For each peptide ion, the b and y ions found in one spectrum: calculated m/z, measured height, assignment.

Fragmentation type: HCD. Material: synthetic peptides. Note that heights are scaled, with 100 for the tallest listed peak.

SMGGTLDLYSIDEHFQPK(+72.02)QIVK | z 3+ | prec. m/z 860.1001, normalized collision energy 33
Masse 147.113 Int. 61 <y1>
Masse 219.080 Int. 53 <b2>
Masse 244.166 Int. 10 <y4 2+>
Masse 246.181 Int. 32 <y2>
Masse 276.101 Int. 16 <b3>
Masse 333.123 Int. 7 <b4>
Masse 359.265 Int. 12 <y3>
Masse 434.170 Int. 8 <b5>
Masse 487.324 Int. 14 <y4>
Masse 598.843 Int. 13 <y9 2+>
Masse 663.364 Int. 13 <y10 2+>
Masse 720.878 Int. 10 <y11 2+>
Masse 777.420 Int. 6 <y12 2+>
Masse 784.493 Int. 100 <y6>
Masse 820.936 Int. 35 <y13 2+>
Masse 902.467 Int. 43 <y14 2+>
Masse 912.551 Int. 17 <y7>
Masse 959.009 Int. 26 <y15 2+>
Masse 1016.523 Int. 27 <y16 2+>
Masse 1059.620 Int. 37 <y8>
Masse 1073.065 Int. 19 <y17 2+>
Masse 1152.099 Int. 8 <y19 2+>
Masse 1180.610 Int. 23 <y20 2+>
Masse 1196.679 Int. 24 <y9>
Masse 1216.594 Int. 9 <b21 2+>
Masse 1440.748 Int. 30 <y11>
Masse 1553.832 Int. 11 <y12>
Masse 1640.864 Int. 19 <y13>

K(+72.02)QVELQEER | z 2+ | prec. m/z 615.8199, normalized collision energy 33
Masse 175.119 Int. 100 <y1>
Masse 304.162 Int. 12 <y2>
Masse 329.182 Int. 34 <b2>
Masse 428.250 Int. 12 <b3>
Masse 433.204 Int. 6 <y3>
Masse 561.263 Int. 10 <y4>
Masse 674.347 Int. 23 <y5>
Masse 803.389 Int. 36 <y6>
Masse 902.458 Int. 98 <y7>
Masse 1030.516 Int. 20 <y8>

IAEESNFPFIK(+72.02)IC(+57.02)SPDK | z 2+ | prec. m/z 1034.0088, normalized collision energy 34
Masse 147.113 Int. 28 <y1>
Masse 185.128 Int. 97 <b2>
Masse 262.140 Int. 25 <y2>
Masse 314.171 Int. 51 <b3>
Masse 359.193 Int. 100 <y3>
Masse 443.214 Int. 24 <b4>
Masse 446.225 Int. 73 <y4>
Masse 791.357 Int. 17 <b7>